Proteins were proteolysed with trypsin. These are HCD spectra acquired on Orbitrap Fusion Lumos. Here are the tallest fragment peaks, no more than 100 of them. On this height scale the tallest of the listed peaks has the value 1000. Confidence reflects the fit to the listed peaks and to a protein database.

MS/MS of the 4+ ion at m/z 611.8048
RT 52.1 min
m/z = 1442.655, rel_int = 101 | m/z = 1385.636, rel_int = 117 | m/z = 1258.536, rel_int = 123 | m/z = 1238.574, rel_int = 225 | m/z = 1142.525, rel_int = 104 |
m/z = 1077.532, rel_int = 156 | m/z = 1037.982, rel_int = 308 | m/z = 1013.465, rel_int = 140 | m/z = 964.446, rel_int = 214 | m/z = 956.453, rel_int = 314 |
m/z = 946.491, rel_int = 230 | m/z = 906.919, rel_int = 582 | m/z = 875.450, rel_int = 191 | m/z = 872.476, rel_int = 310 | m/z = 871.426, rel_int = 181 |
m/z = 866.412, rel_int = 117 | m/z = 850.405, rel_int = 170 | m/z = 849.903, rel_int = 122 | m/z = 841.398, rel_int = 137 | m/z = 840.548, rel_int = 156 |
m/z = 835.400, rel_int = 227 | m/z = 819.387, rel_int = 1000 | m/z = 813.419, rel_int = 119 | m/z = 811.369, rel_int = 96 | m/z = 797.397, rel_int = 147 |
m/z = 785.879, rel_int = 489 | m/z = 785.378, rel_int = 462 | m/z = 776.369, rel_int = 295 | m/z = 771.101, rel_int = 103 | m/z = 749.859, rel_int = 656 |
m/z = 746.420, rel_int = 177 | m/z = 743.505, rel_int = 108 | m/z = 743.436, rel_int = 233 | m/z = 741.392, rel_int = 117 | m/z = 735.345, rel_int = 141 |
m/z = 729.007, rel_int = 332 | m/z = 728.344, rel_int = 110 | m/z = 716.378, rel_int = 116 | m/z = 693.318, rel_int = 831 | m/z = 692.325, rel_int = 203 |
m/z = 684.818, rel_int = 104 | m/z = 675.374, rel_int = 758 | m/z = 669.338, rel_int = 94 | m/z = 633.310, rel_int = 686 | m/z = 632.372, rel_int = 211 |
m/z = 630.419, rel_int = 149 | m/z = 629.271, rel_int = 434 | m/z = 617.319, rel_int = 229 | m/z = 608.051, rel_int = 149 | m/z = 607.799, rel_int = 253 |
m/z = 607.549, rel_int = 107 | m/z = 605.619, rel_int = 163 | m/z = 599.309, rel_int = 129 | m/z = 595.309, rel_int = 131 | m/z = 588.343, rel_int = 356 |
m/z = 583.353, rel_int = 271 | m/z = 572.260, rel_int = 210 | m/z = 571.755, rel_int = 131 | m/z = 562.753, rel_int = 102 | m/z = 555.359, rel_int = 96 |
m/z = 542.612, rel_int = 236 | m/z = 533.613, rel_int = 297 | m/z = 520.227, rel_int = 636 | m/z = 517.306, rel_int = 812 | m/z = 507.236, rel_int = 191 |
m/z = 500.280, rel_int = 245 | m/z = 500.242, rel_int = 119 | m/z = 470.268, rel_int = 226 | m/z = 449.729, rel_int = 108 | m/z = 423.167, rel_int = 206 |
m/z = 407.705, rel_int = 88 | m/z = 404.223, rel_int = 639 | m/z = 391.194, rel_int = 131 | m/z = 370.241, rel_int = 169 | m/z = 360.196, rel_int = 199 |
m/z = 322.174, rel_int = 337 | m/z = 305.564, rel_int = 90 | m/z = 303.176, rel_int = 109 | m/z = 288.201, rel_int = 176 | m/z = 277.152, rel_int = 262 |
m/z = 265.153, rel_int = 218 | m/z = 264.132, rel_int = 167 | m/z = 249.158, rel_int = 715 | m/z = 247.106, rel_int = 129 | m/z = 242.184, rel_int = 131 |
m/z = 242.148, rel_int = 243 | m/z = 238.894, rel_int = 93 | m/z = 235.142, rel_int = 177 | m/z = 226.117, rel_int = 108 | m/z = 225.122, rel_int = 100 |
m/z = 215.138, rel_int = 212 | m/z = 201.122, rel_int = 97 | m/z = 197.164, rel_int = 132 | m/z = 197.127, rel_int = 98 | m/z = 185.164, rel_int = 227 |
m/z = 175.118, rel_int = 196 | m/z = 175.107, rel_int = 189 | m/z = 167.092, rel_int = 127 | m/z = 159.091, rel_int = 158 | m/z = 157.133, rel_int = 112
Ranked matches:
- KLQYVNEALKDEH[+57.0215]WIC[+57.0215]GQR (prob. 90%)
Mods: carbamidomethylation on H13 and carbamidomethylation on C16; Chemical formula: C107H166N32O32S; Calculated monoisotopic mass: 2443.2067 Da; Mass error: -6.8 ppm; Intensity explained: 47%; Bond coverage: 17 of 18; Order not fixed by the main ion series: K1-L2
Assignments:
| m/z | ion |
|---|---|
| 819.387 | y6 |
| 693.318 | y10++ |
| 633.310 | y5 |
| 749.859 | y11++ |
| 520.227 | y4 |
| 906.919 | y14++ |
| 785.879 | y12++ 13C |
| 785.378 | y12++ |
| 629.271 | y9++ |
| 956.453 | y15++ |
| 1037.982 | y16++ |
| 776.369 | y12-H2O++ |
| 607.799 | parent-NH3++++ 13C |
| 242.148 | internal LQ |
| 542.612 | b13+++ |
| 946.491 | b8 |
| 632.372 | b5 |
| 692.325 | y16+++ |
| 360.196 | y3 |
| 175.118 | y1 |
| 875.450 | b7 |
| 507.236 | y7++ |
| 746.420 | b6 |
| 850.405 | y13++ 13C |
| 370.241 | b3 |
| 159.091 | imm W |
| 608.051 | parent-NH3++++ 13C2 |
| 1013.465 | y7 |
| 391.194 | internal QYV |
| 571.755 | y8++ |
| 242.184 | b2 |
| 849.903 | y13++ |
| 813.419 | b13++ |
| 500.242 | y11+++ |
| 1385.636 | y10 |
| 716.378 | b12++ |
| 303.176 | y2 |
| 607.549 | parent-NH3++++ |
| 562.753 | y8-H2O++ |